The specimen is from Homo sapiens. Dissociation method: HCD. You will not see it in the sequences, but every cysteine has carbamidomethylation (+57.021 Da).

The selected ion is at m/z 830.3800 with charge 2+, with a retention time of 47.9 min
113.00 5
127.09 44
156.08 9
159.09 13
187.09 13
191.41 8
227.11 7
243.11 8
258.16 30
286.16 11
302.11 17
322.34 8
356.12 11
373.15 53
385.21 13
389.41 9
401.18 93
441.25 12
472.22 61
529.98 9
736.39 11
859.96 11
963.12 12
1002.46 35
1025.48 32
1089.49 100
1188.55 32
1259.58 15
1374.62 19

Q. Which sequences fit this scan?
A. VWDAVSGDELM[Oxidation]TLAH
Estimated probability: 0.90
Competing matches: none found

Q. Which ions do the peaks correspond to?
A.
156.08,y1
159.09,W immonium
227.11,y2
258.16,a2
286.16,b2
302.11,WD internal
373.15,WDA internal
401.18,b3
441.25,y4
472.22,b4
1002.46,y9
1025.48,y10-CH4SO
1089.49,y10
1188.55,y11
1259.58,y12
1374.62,y13

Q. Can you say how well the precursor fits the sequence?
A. We calculate m/z 830.3878, so the error is -9.4 ppm.